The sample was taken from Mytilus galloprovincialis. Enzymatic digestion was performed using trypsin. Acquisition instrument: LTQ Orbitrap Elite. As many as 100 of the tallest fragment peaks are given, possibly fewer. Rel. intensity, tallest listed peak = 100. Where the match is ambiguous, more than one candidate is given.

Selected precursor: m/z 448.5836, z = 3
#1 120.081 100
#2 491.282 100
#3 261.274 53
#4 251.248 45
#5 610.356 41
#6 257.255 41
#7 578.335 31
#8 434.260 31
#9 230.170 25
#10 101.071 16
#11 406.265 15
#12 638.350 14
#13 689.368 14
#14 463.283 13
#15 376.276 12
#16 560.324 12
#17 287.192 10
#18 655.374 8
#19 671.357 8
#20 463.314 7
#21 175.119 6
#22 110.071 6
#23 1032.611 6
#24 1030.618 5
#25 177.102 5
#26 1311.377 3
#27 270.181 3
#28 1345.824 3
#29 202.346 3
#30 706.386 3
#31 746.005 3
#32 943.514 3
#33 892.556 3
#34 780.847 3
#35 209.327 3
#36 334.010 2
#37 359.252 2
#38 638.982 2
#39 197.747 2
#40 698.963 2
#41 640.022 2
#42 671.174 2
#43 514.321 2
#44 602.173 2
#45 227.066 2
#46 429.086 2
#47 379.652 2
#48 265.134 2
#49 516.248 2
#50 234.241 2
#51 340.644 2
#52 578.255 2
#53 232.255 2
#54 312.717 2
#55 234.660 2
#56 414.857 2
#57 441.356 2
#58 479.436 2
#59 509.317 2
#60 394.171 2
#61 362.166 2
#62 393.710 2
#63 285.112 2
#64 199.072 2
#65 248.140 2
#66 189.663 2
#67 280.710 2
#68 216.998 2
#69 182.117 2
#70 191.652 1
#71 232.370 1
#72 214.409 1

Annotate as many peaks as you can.
376.276,y1
578.335,y3
706.386,y4
287.192,b1
434.260,b2
491.282,b3
638.350,b4
359.252,y1-NH3
560.324,y3-H2O
689.368,y4-NH3
406.265,a2
463.283,a3
610.356,a4
101.071,imm Q
120.081,imm F
230.170,whole tag

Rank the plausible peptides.
[TMT6plex]-GFGFQDSK[TMT6plex]
How sure: high
Runners-up: none

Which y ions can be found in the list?
y1, y3 and y4.

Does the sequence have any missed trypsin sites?
It has none.

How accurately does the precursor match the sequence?
From the calculated m/z, 448.5835, an error of +0.2 ppm follows.

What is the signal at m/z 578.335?
That peak, m/z 578.335, is y3: the last 3 residues (DSK), charge 1+.